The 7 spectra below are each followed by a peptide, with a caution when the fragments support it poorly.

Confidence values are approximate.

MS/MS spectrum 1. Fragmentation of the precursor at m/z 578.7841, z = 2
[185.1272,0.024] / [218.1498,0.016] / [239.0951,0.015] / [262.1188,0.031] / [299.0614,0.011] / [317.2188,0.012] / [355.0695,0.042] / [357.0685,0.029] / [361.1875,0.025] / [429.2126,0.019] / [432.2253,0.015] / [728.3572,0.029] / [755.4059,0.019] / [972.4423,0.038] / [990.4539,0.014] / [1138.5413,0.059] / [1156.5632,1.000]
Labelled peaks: y1 = 185.1272, y7 = 728.3572, y9 = 990.4539, b3 = 429.2126, b9 = 972.4423, p = 1156.5632
Top hit: R[Label:13C(6)15N(4)]FDAQTGADR[Label:13C(6)15N(4)]
Estimated probability: 65%

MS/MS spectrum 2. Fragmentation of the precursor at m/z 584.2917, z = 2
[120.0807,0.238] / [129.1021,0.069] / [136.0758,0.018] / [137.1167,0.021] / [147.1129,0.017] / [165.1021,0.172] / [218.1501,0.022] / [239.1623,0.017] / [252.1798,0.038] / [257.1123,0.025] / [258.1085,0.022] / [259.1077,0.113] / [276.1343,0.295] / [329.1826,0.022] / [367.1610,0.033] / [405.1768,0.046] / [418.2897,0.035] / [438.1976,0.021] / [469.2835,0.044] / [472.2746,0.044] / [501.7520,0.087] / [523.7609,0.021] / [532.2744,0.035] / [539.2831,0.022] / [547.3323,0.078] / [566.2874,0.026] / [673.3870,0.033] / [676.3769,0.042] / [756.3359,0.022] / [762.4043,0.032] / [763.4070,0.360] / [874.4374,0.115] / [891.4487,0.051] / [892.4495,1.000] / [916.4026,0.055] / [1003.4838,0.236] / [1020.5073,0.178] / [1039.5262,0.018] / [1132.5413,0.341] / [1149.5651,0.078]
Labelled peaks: y2 = 252.1798, y3 = 418.2897, y4 = 547.3323, y5 = 676.3769, y6 = 763.4070, y7 = 892.4495, y8 = 1020.5073, b2 = 276.1343, b3 = 405.1768, b7 = 916.4026, y1-H2O = 137.1167, y7-H2O = 874.4374, y8-NH3 = 1003.4838, y8-H2O++ = 501.7520, b2-NH3 = 259.1077, internal QE = 258.1085, imm F = 120.0807
Top hit: FQESEER[Label:13C(6)15N(4)]PK[Label:13C(6)15N(2)]
Estimated probability: 99%
Calculated mass: 1166.5687 Da
Error: +0.2 ppm
Matched intensity: 72%
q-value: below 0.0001
Order taken from the database: P8-K9

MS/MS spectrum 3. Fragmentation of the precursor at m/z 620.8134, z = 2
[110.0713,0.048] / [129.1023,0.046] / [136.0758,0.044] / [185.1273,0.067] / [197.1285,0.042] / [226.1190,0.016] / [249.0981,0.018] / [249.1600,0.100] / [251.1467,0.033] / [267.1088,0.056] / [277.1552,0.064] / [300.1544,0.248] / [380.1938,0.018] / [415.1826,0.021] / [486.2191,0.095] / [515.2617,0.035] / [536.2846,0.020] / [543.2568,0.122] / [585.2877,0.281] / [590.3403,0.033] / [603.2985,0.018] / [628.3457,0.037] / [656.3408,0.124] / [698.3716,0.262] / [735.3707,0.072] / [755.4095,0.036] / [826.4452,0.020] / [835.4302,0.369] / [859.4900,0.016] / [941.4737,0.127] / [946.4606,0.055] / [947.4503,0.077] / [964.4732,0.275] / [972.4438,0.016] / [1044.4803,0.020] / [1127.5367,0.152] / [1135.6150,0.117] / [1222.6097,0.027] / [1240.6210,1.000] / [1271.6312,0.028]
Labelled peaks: y1 = 185.1273, y2 = 300.1544, y3 = 415.1826, y4 = 486.2191, y5 = 585.2877, y6 = 698.3716, y7 = 835.4302, y8 = 964.4732, y9 = 1127.5367, b2 = 277.1552, b4 = 543.2568, b5 = 656.3408, b6 = 755.4095, b7 = 826.4452, b8 = 941.4737, y8-H2O = 946.4606, y8-NH3 = 947.4503, a2 = 249.1600, a4 = 515.2617, a5 = 628.3457, p = 1240.6210, internal EH-H2O = 249.0981, internal EH = 267.1088, internal EHI = 380.1938, imm H = 110.0713, imm Y = 136.0758
Top hit: LYEHIVADDR[Label:13C(6)15N(4)]
Estimated probability: 99%
Calculated mass: 1239.6123 Da
Error: -0.1 ppm
Matched intensity: 88%
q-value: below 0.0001
Order taken from the database: none

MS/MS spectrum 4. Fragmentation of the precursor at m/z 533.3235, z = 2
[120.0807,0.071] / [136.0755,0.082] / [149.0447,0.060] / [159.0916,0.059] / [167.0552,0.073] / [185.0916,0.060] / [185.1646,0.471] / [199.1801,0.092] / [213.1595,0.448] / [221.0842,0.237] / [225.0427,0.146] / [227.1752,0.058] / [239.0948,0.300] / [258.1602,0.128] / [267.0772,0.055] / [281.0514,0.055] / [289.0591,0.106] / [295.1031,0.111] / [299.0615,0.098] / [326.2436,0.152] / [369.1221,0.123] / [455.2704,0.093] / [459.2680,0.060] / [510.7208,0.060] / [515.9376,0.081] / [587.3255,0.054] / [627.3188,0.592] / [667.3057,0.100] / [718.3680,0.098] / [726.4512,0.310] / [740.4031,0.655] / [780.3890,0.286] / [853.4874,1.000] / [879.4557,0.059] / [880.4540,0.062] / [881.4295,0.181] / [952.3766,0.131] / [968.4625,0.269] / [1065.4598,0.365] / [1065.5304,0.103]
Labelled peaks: y5 = 455.2704, y7 = 627.3188, y8 = 740.4031, y9 = 853.4874, b2 = 213.1595, b3 = 326.2436, a2 = 185.1646, internal II-CO = 199.1801, internal II = 227.1752
Top hit: VIILGDSGVGK[Label:13C(6)15N(2)]
Estimated probability: 75%

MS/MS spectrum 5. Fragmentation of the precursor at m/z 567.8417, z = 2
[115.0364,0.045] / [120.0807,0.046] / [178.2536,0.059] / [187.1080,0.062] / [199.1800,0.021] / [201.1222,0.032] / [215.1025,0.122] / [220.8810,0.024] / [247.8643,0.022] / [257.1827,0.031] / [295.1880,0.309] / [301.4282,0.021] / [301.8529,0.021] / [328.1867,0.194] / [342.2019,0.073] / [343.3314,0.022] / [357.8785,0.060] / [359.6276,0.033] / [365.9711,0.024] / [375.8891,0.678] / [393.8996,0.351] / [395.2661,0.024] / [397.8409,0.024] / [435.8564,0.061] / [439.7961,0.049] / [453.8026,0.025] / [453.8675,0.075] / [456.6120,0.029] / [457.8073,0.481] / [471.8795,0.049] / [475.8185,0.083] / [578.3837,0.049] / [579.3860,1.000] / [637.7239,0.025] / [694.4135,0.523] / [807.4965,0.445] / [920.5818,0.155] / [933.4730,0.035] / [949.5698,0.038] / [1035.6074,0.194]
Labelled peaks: y5 = 579.3860, y6 = 694.4135, y7 = 807.4965, y8 = 920.5818, y9 = 1035.6074, b2 = 215.1025, b3 = 328.1867, a2 = 187.1080, internal DIL = 342.2019, internal PALL = 395.2661
Top hit: VDILDPALLR[Label:13C(6)15N(4)]
Estimated probability: 99%
Calculated mass: 1133.6684 Da
Error: +0.4 ppm
Matched intensity: 50%
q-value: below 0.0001
Order taken from the database: P6-R10

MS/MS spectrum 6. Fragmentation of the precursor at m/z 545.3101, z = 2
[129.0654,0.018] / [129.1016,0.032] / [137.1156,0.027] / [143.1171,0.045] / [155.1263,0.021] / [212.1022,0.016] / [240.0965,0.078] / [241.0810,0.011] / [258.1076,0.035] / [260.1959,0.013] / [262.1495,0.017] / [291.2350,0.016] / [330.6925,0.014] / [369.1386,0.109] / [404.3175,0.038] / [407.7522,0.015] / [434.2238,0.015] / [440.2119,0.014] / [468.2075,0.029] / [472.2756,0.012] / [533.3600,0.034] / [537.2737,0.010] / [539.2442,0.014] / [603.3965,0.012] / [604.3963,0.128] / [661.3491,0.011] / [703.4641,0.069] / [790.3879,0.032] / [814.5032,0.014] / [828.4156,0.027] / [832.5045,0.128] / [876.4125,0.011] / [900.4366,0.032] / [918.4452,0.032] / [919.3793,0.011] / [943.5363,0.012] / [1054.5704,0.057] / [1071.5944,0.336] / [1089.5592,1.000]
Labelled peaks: y1 = 155.1263, y2 = 291.2350, y3 = 404.3175, y4 = 533.3600, y5 = 604.3963, y6 = 703.4641, y7 = 832.5045, b2 = 258.1076, y1-H2O = 137.1156, y7-H2O = 814.5032, y7-H2O++ = 407.7522, y8-NH3 = 943.5363, y8-NH3++ = 472.2756, b2-H2O = 240.0965, b2-NH3 = 241.0810, b3-H2O = 369.1386, b4-H2O = 468.2075, b5-H2O = 539.2442
Top hit: EQEVAELK[Label:13C(6)15N(2)]K[Label:13C(6)15N(2)]
Estimated probability: 99%
Calculated mass: 1088.6048 Da
Error: +0.7 ppm
Matched intensity: 31%
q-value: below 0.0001
Order taken from the database: E1-Q2

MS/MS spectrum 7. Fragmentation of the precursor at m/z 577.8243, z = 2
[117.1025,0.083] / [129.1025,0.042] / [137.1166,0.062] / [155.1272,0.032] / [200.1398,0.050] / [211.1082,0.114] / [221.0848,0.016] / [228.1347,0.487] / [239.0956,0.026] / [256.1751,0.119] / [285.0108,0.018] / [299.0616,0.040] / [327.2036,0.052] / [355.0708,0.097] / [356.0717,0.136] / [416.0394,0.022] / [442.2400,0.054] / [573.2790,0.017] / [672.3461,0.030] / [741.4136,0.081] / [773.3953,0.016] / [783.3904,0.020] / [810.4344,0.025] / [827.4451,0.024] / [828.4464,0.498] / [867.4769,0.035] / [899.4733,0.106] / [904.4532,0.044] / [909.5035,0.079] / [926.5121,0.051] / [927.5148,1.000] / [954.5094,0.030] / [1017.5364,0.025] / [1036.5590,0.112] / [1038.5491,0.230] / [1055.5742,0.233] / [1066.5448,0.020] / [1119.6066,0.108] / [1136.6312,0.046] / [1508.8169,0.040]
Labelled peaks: y1 = 155.1272, y2 = 256.1751, y4 = 442.2400, y6 = 741.4136, y7 = 828.4464, y8 = 927.5148, y9 = 1055.5742, b2 = 228.1347, b3 = 327.2036, b8 = 899.4733, y1-H2O = 137.1166, y7-H2O = 810.4344, y8-H2O = 909.5035, y9-NH3 = 1038.5491, b2-NH3 = 211.1082, a2 = 200.1398
Top hit: VQVSYK[Label:13C(6)15N(2)]GETK[Label:13C(6)15N(2)]
Estimated probability: 99%
Calculated mass: 1153.6314 Da
Error: +2.3 ppm
Matched intensity: 75%
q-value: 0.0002
Order taken from the database: Y5-K6, G7-E8

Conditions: The biological material was derived from Homo sapiens. Sample details: strain: Jurkat T cells with heavy-labelled Raji B cells; material: PD-1-OST affinity-purified complexes from cell lysate; extract: Strep-Tactin affinity purification. Digestion: trypsin. Data acquired on Orbitrap Fusion Lumos. Charge deconvolution was applied to those fragments whose charge was readable.